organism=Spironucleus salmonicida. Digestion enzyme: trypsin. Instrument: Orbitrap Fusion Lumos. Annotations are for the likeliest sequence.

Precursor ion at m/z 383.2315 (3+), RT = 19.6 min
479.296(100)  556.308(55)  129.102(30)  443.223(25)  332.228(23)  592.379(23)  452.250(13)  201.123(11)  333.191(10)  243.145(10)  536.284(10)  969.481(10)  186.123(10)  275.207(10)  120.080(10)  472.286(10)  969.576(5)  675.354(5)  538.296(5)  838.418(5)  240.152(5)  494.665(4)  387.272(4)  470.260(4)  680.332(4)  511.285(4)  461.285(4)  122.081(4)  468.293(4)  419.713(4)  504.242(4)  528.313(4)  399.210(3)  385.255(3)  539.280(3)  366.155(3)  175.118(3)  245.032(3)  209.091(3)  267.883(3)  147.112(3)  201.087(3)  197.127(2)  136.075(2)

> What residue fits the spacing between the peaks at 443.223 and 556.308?
The gap equals 113.085 and corresponds to leucine or isoleucine (L/I), which has a residue mass of 113.084.

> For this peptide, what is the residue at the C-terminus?
K (lysine).

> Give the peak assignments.
y_1 at 147.11 | y_2 at 275.21 | y_3 at 332.23 | y_4 at 479.30 | y_4 2+ at 240.15 | y_5 at 592.38 | b_2 at 243.15 | b_4 at 443.22 | b_5 at 556.31 | y_1-H2O at 129.10 | y_4-H2O at 461.29 | b_5-H2O at 538.30 | b_5-NH3 at 539.28 | a_5 at 528.31 | GK internal at 186.12 | AE internal at 201.09 | FGK internal at 333.19 | immonium F at 120.08

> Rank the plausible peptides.
NKAELIFGKK - 0.99

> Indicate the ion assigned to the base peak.
Peak at m/z 479.296, assigned y_4: the last 4 residues (FGKK), charge 1+.